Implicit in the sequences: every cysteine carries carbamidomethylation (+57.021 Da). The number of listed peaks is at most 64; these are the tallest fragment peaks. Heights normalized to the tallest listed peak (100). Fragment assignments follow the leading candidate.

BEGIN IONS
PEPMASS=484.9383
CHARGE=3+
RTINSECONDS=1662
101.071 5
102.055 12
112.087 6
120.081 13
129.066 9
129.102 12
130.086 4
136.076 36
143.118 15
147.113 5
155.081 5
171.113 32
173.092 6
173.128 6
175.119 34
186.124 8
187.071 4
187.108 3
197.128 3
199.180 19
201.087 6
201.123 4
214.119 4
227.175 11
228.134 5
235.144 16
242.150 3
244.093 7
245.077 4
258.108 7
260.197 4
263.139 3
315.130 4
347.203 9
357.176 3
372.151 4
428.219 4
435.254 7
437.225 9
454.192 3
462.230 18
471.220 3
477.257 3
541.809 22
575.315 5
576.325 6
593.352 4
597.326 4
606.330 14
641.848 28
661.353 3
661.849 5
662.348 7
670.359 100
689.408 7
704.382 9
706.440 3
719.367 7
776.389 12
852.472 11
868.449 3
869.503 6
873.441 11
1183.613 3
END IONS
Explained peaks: int GA-CO = 101.071, immonium E = 102.055, immonium R-NH3 = 112.087, int GA = 129.066, immonium Y = 136.076, a2 = 143.118, b2 = 171.113, int AE-CO = 173.092, y1 = 175.119, int NV-CO = 186.124, int AE = 201.087, int NV = 214.119, int VY-CO = 235.144, b3 = 242.150, int EN = 244.093, int GAE = 258.108, int VY = 263.139, int AEN = 315.130, int GAEN = 372.151, y6 2+ = 435.254, y3-NH3 = 477.257, y8 2+ = 541.809, y4-NH3 = 576.325, y4 = 593.352, y9-H2O 2+ = 597.326, y9 2+ = 606.330, y10 2+ = 641.848, y11-H2O 2+ = 661.353, y11-NH3 2+ = 661.849, y11 2+ = 670.359, y5-NH3 = 689.408, y5 = 706.440, y6-NH3 = 852.472, y6 = 869.503
Top hit: LGAENVYIVYRR
Confidence in the match: 99%
Modified residues: none
Calculated mass: 1451.7885 Da
Mass error: +3.1 ppm
Intensity explained: 68%
Measured neutral mass: 1451.793 Da
Looks chimeric with: IIVAGEPGGSIDATR/3 at m/z 485.93, with b2 = 227.175, y3 = 347.203, y4 = 462.230, y5 = 575.315, y6 = 662.348, y7 = 719.367, y8 = 776.389, y9 = 873.441

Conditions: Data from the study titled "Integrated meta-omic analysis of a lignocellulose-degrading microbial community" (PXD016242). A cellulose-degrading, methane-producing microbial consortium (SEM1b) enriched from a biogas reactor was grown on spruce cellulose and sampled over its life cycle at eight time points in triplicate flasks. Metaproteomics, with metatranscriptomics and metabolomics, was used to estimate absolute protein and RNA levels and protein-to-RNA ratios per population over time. Protease used: trypsin. Precursors were fragmented using HCD; instrument: Q Exactive.